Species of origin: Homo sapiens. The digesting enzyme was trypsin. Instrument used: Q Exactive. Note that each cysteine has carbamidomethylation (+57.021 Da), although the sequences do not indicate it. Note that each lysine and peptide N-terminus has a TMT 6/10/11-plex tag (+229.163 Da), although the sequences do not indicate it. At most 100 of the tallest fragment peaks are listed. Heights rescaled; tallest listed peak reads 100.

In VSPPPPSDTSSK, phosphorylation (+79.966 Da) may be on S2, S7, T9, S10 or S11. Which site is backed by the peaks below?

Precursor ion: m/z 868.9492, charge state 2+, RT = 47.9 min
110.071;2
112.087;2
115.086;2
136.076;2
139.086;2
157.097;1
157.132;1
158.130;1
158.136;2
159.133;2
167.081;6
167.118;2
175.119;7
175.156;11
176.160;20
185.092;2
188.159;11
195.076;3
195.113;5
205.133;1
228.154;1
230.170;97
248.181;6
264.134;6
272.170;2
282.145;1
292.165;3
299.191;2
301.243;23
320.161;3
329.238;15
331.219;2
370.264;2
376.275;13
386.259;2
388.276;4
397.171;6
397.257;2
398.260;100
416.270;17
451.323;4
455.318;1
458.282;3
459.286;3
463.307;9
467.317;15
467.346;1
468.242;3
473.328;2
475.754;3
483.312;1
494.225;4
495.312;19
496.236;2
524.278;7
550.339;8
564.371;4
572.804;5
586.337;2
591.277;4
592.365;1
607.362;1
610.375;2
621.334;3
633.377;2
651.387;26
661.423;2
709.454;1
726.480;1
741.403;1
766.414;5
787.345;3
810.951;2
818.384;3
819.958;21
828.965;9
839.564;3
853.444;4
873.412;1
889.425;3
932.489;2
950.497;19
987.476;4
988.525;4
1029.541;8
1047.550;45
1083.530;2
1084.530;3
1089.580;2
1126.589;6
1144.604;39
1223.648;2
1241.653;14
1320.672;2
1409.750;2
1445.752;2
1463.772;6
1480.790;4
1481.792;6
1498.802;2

S2 fits y7 at 950.497, y8 at 1047.550 and y9 at 1144.604; the alternative, S7, fails to. Take y4 at 651.387, y8 at 1047.550 and y9 at 1144.604: this evidence fits S2 and not T9. Evidence: y4 at 651.387, y8 at 1047.550 and y9 at 1144.604. Fits S2. Does not fit S10. Modified at S2: VS[Phospho]PPPPSDTSSK.

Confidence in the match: secure
Marked peaks:
157.097 PS-CO internal
167.081 PS-H2O internal
167.118 PP-CO internal
185.092 PS internal
195.113 PP internal
230.170 intact tag
264.134 PPS-H2O internal
282.145 PPS internal
292.165 PPP internal
301.243 a1
329.238 b1
376.275 y1
397.171 PPSD internal
398.260 b2-H3PO4
463.307 y2
468.242 a2
475.754 y7++
494.225 PPPSD internal
495.312 b3-H3PO4
496.236 b2
524.278 y8++
550.339 y3
572.804 y9++
591.277 PPPPSD internal
592.365 b4-H3PO4
621.334 y10++
633.377 y4-H2O
651.387 y4
766.414 y5
819.958 p-H3PO4++
853.444 y6
932.489 y7-H2O
950.497 y7
988.525 b8-H3PO4
1029.541 y8-H2O
1047.550 y8
1089.580 b9-H3PO4
1126.589 y9-H2O
1144.604 y9
1223.648 y10-H2O
1241.653 y10